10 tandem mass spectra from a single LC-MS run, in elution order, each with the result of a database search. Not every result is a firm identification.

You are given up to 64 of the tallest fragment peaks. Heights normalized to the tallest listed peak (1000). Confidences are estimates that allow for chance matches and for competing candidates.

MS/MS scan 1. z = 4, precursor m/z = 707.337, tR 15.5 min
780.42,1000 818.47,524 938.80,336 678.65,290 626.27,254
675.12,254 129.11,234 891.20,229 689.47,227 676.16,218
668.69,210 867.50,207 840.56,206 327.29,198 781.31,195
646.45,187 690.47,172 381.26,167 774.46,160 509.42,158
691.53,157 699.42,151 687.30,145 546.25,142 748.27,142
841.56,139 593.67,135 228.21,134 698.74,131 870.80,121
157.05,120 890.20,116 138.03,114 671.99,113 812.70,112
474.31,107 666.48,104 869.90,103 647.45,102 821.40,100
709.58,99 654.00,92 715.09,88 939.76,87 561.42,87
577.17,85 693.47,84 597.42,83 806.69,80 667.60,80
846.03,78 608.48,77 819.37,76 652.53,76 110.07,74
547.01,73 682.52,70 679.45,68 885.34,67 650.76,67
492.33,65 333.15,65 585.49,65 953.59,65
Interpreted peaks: 646.45 = y(6), 840.56 = y(8), 953.59 = y(9), 821.40 = y(16)++, 890.20 = y(17)++, 938.80 = y(18)++, 626.27 = y(18)+++, 671.99 = y(19)+++, 780.42 = y(22)+++, 818.47 = y(23)+++, 157.05 = b(2), 228.21 = b(3), 650.76 = b(13)++, 129.11 = a(2), 110.07 = imm. H, 647.45 = y(6) iso1, 841.56 = y(8) iso1
Likeliest peptide: GVAM[Oxidation]NPVEHPHGGGN[Deamidated]HQHIGHPSTVSR
Confidence in the match: 45%
Could also be: GVAM[Oxidation]NPVEHPHGGGNHQ[Deamidated]HIGHPSTVSR - 20%; GVAM[Oxidation]N[Deamidated]PVEHPHGGGNHQHIGHPSTVSR - 15%; anything else - 20%

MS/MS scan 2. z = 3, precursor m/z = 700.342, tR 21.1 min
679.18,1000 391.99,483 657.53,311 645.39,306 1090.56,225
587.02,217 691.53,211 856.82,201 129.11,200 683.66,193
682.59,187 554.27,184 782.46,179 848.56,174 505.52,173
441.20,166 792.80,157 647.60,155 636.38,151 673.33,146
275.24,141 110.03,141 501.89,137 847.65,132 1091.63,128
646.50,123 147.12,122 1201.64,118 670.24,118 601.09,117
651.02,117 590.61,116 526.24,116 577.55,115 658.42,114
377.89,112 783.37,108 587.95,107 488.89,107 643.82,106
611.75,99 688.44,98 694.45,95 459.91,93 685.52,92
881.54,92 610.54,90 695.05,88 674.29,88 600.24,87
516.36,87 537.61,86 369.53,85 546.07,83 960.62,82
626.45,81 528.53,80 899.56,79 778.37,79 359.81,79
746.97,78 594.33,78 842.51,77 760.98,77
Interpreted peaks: 147.12 = y(1), 275.24 = y(3), 516.36 = y(5), 688.44 = y(7), 848.56 = y(8), 488.89 = y(9)++, 1090.56 = y(11), 546.07 = y(11)++, 645.39 = b(5), 782.46 = b(6), 391.99 = b(6)++, 881.54 = b(7), 441.20 = b(7)++, 505.52 = b(8)++, 626.45 = b(11)++, 129.11 = y(1)-H2O, 847.65 = b(15)-H2O++, 694.45 = prec-H2O+++, 110.03 = imm. H, 646.50 = b(5) iso1, 783.37 = b(6) iso1, 1091.63 = y(11) iso1
Likeliest peptide: M[Oxidation]REIVHVQGGQC[Carbamidomethyl]GN[Deamidated]QIGAK
Confidence in the match: 95%
Could also be: none found
Protein match: Tubulin beta chain (P10878)
Position in protein: 1-19

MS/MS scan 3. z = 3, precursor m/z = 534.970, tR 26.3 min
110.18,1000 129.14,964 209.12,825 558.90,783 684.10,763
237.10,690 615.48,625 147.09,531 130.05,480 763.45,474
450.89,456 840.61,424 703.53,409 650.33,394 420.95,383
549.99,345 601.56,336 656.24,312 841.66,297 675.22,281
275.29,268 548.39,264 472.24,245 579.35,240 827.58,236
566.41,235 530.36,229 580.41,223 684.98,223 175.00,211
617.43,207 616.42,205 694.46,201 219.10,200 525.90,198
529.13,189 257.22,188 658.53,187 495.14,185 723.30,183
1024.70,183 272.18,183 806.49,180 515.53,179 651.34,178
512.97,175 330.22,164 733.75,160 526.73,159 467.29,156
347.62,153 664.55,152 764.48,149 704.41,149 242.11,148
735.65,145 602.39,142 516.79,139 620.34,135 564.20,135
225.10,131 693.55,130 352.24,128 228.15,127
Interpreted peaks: 147.09 = y(1), 275.29 = y(2), 616.42 = y(5), 703.53 = y(6), 840.61 = y(7), 420.95 = y(7)++, 1024.70 = y(9), 512.97 = y(9)++, 548.39 = y(10)++, 684.10 = y(13)++, 733.75 = y(14)++, 237.10 = b(2), 352.24 = b(3), 579.35 = b(6), 650.33 = b(7), 763.45 = b(8), 450.89 = b(9)++, 330.22 = b(10)+++, 558.90 = b(11)++, 615.48 = b(12)++, 129.14 = y(1)-H2O, 257.22 = y(2)-H2O, 549.99 = b(11)-H2O++, 209.12 = a(2), 529.13 = prec-H2O+++, 110.18 = imm. H, 651.34 = b(7) iso1, 704.41 = y(6) iso1, 764.48 = b(8) iso1, 841.66 = y(7) iso1
Likeliest peptide: HVN[Deamidated]GVAAIHSELVKK
Confidence in the match: 95%
Could also be: none found
Protein match: Alpha-1,4 glucan phosphorylase (TGME49_310670, S8EYF4)
Position in protein: 493-507

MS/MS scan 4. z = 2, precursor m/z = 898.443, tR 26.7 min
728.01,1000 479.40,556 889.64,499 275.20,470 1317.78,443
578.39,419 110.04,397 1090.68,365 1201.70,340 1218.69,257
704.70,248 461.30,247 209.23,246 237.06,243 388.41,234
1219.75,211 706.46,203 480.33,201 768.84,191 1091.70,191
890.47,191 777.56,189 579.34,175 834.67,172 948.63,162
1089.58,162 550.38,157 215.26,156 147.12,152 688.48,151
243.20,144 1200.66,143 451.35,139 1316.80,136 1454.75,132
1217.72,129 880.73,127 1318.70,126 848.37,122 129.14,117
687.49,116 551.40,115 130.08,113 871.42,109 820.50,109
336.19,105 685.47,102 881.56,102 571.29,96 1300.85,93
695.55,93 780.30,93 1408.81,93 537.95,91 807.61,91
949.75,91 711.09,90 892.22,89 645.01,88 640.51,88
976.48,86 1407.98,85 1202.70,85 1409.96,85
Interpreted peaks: 147.12 = y(1), 275.20 = y(3), 388.41 = y(4), 848.37 = y(8), 976.48 = y(9), 1090.68 = y(11), 1218.69 = y(12), 1317.78 = y(13), 1454.75 = y(14), 728.01 = y(14)++, 777.56 = y(15)++, 243.20 = b(2), 479.40 = b(4), 578.39 = b(5), 706.46 = b(6), 820.50 = b(8), 948.63 = b(9), 640.51 = b(12)++, 1408.81 = b(13), 129.14 = y(1)-H2O, 1200.66 = y(12)-H2O, 461.30 = b(4)-H2O, 215.26 = a(2), 451.35 = a(4), 550.38 = a(5), 688.48 = y(7) or b(6)-H2O, 889.64 = prec-H2O++, 110.04 = imm. H, 480.33 = b(4) iso1, 579.34 = b(5) iso1, 949.75 = b(9) iso1, 1091.70 = y(11) iso1, 1219.75 = y(12) iso1, 1318.70 = y(13) iso1, 1409.96 = b(13) iso1
Likeliest peptide: EIVHVQGGQC[Carbamidomethyl]GNQ[Deamidated]IGAK
Confidence in the match: 45%
Could also be: EIVHVQGGQC[Carbamidomethyl]GN[Deamidated]QIGAK - 45%
Protein match: Tubulin beta chain (P10878)
Position in protein: 3-19

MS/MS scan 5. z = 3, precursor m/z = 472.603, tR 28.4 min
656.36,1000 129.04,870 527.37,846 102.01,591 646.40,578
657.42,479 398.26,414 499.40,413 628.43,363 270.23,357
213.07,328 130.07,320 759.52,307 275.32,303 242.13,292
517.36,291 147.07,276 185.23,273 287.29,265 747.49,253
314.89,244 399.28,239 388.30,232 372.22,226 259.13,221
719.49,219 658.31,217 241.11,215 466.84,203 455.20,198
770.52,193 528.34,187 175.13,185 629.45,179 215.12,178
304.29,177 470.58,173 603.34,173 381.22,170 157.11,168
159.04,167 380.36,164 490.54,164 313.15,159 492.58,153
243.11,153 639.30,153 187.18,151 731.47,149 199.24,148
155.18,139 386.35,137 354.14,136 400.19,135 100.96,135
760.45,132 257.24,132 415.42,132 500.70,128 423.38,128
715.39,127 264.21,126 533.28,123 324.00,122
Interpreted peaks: 147.07 = y(1), 275.32 = y(2), 388.30 = y(3), 517.36 = y(4), 646.40 = y(5), 324.00 = y(5)++, 759.52 = y(6), 380.36 = y(6)++, 270.23 = b(2), 398.26 = b(3), 527.37 = b(4), 264.21 = b(4)++, 656.36 = b(5), 257.24 = y(2)-H2O, 381.22 = b(3)-NH3, 129.04 = a(1) or y(1)-H2O, 528.34 = b(4) iso1, 657.42 = b(5) iso1, 760.45 = y(6) iso1
Likeliest peptide: RLQEELEELKK selected as M+1
Confidence in the match: 99%
Could also be: none found
Protein match: G protein gamma domain-containing protein (TGME49_252880, S8FDT0)
Position in protein: 2384-2394

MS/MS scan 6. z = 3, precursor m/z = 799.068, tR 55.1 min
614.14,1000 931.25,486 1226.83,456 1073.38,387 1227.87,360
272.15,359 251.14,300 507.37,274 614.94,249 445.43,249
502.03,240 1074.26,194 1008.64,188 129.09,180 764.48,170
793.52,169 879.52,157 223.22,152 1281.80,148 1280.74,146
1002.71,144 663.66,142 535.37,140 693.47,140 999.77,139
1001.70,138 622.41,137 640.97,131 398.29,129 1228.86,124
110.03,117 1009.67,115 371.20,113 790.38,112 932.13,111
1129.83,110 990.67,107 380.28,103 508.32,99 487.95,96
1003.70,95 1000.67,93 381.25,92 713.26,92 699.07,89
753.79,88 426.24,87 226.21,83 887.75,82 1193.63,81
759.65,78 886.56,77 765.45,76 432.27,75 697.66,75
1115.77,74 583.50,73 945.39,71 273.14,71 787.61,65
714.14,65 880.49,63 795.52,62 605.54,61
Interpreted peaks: 507.37 = y(4), 622.41 = y(5), 693.47 = y(6), 764.48 = y(7), 879.52 = y(8), 1008.64 = y(9), 1193.63 = y(11), 1280.74 = y(12), 640.97 = y(12)++, 697.66 = y(13)++, 931.25 = y(17)++, 999.77 = y(18)++, 1073.38 = y(19)++, 1129.83 = y(20)++, 251.14 = b(2), 398.29 = b(3), 535.37 = b(4), 445.43 = b(7)++, 1002.71 = b(8), 502.03 = b(8)++, 1115.77 = b(9), 887.75 = b(16)++, 945.39 = b(17)++, 380.28 = b(3)-H2O, 223.22 = a(2), 753.79 = y(20)+++ or y(14)++, 990.67 = y(18)-H2O++ or y(9)-H2O, 793.52 = prec-H2O+++, 508.32 = y(4) iso1, 765.45 = y(7) iso1, 880.49 = y(8) iso1, 1003.70 = b(8) iso1, 1009.67 = y(9) iso1, 1281.80 = y(12) iso1
Likeliest peptide: HLFHPEQLISGKEDAAN[Deamidated]NFAR
Confidence in the match: 65%
Could also be: HLFHPEQLISGKEDAANN[Deamidated]FAR - 30%
Protein match: Tubulin alpha chain (P10873)
Position in protein: 85-105

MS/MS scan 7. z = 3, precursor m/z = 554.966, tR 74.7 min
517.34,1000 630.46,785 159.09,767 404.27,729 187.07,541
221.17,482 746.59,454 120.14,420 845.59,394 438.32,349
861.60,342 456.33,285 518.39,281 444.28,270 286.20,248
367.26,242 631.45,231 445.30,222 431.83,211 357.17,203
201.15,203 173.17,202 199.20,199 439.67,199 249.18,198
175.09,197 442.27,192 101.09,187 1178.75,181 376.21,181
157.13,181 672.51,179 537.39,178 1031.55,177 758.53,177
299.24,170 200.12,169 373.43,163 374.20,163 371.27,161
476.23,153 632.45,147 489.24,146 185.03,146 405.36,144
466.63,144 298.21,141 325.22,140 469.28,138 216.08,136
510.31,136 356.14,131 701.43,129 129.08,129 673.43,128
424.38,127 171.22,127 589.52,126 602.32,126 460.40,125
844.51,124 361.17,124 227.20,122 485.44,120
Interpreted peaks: 175.09 = y(1), 404.27 = y(3), 517.34 = y(4), 630.46 = y(5), 758.53 = y(6), 845.59 = y(7), 1031.55 = y(9), 1178.75 = y(10), 187.07 = b(2), 286.20 = b(3), 357.17 = b(4), 485.44 = b(5), 157.13 = y(1)-H2O, 444.28 = b(9)-H2O++, 159.09 = a(2), 120.14 = imm. F, 405.36 = y(3) iso1, 518.39 = y(4) iso1, 631.45 = y(5) iso1
Likeliest peptide: SVVAQFN[Deamidated]ASQLITQR
Confidence in the match: 90%
Could also be: none found
Protein match: Prohibitin (TGME49_233100, A0A125YWW4)
Position in protein: 135-149

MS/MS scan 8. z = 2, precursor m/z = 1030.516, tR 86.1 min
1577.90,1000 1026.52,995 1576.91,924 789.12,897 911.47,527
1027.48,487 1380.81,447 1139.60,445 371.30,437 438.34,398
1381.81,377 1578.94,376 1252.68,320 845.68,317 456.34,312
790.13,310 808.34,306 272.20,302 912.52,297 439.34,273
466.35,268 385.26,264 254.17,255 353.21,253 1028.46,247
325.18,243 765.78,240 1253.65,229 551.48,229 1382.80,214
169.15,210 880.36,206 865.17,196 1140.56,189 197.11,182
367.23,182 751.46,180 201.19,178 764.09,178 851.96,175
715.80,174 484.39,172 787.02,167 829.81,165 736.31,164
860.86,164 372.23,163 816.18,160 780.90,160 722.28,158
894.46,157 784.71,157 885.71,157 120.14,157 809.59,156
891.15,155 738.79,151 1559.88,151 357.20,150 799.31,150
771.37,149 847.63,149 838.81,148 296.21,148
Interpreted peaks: 751.46 = y(7), 911.47 = y(8), 1026.52 = y(9), 1139.60 = y(10), 1252.68 = y(11), 1380.81 = y(13), 1576.91 = y(15), 789.12 = y(15)++, 845.68 = y(16)++, 201.19 = b(2), 371.30 = b(4), 484.39 = b(5), 894.46 = y(8)-NH3, 1559.88 = y(15)-NH3, 865.17 = y(17)-H2O++, 466.35 = b(5)-H2O, 912.52 = y(8) iso1, 1027.48 = y(9) iso1, 1140.56 = y(10) iso1, 1253.65 = y(11) iso1, 1381.81 = y(13) iso1, 1577.90 = y(15) iso1
Likeliest peptide: VTLGLPVGALIN[Deamidated]C[Carbamidomethyl]C[Carbamidomethyl]DNSGAK
Confidence in the match: 90%
Could also be: none found
Protein match: Ribosomal protein RPL23 (RPL23, A0A125YJR7)
Position in protein: 15-34

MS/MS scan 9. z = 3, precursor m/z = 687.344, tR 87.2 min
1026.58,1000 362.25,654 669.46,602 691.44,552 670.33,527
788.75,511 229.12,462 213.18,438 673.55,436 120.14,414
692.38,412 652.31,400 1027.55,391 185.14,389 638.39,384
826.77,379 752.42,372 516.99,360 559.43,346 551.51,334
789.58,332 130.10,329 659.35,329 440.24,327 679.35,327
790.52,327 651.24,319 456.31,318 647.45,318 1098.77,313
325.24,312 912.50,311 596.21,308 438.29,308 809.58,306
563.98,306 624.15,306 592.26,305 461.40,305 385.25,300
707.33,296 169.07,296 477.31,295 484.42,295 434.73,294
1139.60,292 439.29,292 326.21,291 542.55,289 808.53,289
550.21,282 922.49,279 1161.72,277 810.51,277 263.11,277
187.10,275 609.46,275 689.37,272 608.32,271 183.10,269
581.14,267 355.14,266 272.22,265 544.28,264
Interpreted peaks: 362.25 = y(4), 477.31 = y(5), 592.26 = y(6), 752.42 = y(7), 912.50 = y(8), 1026.58 = y(9), 1139.60 = y(10), 484.42 = b(5), 808.53 = b(9), 461.40 = b(10)++, 183.10 = b(2)-H2O, 1027.55 = y(9) iso1
Likeliest peptide: VTLGLPVGALINC[Carbamidomethyl]C[Carbamidomethyl]DN[Deamidated]SGAK
Confidence in the match: 98%
Could also be: none found
Protein match: Ribosomal protein RPL23 (RPL23, A0A125YJR7)
Position in protein: 15-34

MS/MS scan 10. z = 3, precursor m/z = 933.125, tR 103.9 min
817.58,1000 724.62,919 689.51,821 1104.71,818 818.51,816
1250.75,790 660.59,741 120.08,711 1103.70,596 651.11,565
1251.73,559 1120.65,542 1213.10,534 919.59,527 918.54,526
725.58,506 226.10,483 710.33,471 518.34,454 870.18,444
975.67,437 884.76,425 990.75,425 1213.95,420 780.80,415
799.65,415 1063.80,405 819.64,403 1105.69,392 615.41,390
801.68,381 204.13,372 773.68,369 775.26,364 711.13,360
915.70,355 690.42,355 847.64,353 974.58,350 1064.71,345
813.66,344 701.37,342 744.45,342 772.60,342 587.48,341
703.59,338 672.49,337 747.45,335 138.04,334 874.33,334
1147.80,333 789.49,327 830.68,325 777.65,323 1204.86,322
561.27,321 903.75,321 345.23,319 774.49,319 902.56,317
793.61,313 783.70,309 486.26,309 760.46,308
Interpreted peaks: 518.34 = y(4), 689.51 = y(6), 760.46 = y(7), 817.58 = y(8), 918.54 = y(9), 1103.70 = y(11), 1250.75 = y(12), 990.75 = y(18)++, 1120.65 = y(20)++, 1213.10 = y(22)++, 226.10 = b(3), 974.58 = b(9), 120.08 = imm. F, 690.42 = y(6) iso1, 1251.73 = y(12) iso1
Likeliest peptide: AGPFGQLFRPDN[Deamidated]FVFGQTGAGNNWAK
Confidence in the match: 70%
Could also be: AGPFGQLFRPDNFVFGQTGAGN[Deamidated]NWAK - 10%; AGPFGQLFRPDNFVFGQ[Deamidated]TGAGNNWAK - 10%
Protein match: Tubulin beta chain (P10878)
Position in protein: 78-103

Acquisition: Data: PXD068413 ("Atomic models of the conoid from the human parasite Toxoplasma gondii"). The sample was sourced from Toxoplasma gondii. Digestion was done with trypsin. Acquisition was done on Orbitrap Eclipse. Low-resolution MS/MS; allow 0.5 m/z on fragment masses.